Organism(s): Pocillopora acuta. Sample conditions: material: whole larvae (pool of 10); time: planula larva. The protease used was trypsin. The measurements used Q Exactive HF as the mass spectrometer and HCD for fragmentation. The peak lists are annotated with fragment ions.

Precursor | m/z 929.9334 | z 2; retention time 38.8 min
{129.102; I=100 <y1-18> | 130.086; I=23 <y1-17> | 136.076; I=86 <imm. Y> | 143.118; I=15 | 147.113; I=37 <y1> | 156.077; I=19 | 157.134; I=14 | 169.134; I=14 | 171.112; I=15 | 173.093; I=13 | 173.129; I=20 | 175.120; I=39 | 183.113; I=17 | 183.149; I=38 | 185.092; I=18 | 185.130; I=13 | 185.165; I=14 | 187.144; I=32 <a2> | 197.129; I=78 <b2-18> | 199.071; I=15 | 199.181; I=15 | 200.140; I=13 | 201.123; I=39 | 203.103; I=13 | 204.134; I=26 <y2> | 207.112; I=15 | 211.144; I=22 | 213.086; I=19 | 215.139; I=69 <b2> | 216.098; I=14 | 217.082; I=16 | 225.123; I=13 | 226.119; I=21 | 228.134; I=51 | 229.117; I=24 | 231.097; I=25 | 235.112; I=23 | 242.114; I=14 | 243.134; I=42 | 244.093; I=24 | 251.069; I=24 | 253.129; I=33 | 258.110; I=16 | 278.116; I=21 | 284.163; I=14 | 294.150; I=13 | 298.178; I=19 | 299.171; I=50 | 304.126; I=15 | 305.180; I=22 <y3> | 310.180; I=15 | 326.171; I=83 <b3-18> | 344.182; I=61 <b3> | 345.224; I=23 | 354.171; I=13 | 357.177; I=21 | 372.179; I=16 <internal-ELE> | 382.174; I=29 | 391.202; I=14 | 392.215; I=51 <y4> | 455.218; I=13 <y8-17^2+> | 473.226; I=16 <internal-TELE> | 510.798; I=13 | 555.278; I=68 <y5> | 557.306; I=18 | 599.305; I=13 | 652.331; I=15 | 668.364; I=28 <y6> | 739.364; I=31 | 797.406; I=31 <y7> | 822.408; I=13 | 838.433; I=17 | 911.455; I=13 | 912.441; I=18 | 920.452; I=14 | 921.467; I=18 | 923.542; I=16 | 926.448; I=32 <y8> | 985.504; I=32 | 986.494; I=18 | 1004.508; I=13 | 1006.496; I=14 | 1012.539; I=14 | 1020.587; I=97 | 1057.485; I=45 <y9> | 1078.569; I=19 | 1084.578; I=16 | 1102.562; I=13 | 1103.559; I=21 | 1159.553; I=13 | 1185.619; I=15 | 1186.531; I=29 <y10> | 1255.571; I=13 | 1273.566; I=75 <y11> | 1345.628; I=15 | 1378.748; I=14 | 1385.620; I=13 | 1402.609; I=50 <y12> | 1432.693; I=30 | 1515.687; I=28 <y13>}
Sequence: LTELESEMEEIYSTGK [0.99]
Error: -1.7 ppm | Explained intensity: 41% | Bond coverage: 14 of 15 | Precursor neutral mass: 1857.852 Da | Order not fixed by the main ion series: L1-T2